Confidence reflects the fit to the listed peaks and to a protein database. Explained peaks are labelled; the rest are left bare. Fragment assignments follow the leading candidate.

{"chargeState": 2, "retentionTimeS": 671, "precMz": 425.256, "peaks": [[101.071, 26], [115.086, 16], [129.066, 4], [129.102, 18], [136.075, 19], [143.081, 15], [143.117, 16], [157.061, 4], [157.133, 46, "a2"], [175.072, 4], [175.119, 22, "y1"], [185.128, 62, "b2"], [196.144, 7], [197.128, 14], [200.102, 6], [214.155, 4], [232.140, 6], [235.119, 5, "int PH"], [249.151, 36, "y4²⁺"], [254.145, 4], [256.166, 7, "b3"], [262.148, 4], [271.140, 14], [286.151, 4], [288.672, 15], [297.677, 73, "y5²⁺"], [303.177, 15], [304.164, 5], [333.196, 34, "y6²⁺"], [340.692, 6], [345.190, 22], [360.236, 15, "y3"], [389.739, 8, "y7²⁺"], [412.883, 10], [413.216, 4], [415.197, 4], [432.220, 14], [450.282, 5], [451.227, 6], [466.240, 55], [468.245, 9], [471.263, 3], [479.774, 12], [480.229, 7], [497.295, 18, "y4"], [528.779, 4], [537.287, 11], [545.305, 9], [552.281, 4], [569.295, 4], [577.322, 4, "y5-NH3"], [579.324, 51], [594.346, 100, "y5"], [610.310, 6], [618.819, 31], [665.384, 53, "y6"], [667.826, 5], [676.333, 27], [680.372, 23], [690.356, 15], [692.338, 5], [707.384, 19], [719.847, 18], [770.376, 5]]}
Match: ALAPHGKR - very strong
Modified residues: none
Formula: C37H64N14O9
Calculated mass: 848.4981 Da
Explained intensity: 44%
Cleavages seen: 6 of 7
Organism: Akkermansia muciniphila
Order not fixed by the main ion series: G6-K7

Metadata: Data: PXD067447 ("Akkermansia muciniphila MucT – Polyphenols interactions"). The sample was sourced from Akkermansia muciniphila ATCC BAA-835. Sample conditions: strain: MucT (ATCC BAA-835); material: cells; medium: basal medium; treatment: vehicle control; time: 21 h. The protein sample was treated with trypsin for digestion. Instrument = Orbitrap Exploris 480; fragmentation = HCD.